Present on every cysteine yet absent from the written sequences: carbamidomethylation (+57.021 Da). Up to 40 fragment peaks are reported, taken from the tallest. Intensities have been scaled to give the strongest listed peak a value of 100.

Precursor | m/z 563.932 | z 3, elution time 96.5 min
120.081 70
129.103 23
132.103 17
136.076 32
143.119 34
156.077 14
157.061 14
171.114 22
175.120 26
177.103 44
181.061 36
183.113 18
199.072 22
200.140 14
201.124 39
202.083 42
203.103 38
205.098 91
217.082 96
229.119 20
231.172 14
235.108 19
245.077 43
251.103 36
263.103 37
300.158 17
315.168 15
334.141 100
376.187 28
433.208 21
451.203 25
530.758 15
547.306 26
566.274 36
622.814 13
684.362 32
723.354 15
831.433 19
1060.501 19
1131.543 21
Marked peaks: 217.08 -> a2; 120.08 -> imm F; 245.08 -> b2; 566.27 -> y9²⁺; 684.36 -> y5; 547.31 -> y4; 175.12 -> y1; 1131.54 -> y9; 831.43 -> y6; 1060.50 -> y8; 723.35 -> y12²⁺; 315.17 -> SNL internal; 530.76 -> y8²⁺; 622.81 -> y10²⁺
Assignment: DESNLANN[+0.9840]FHCLVR [tentative, 50%]; alternatively DESNLAN[+0.9840]NFHCLVR [tentative, 45%]
Same sequence; the site is what is uncertain.
Source protein: Uncharacterized protein (NEMVEDRAFT_v1g233699, A7SXL2) | Location: 197-210 | Protein's organism: Nematostella vectensis | Measured neutral mass: 1688.774 Da

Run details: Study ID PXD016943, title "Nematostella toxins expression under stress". The sample was sourced from Nematostella vectensis. Sample details: material: whole polyps (3 females pooled); strain: North Carolina population; treatment: control (20 °C, normal conditions). Digestion enzyme: trypsin. The fragmentation method was HCD, and the measurements were made on Q Exactive.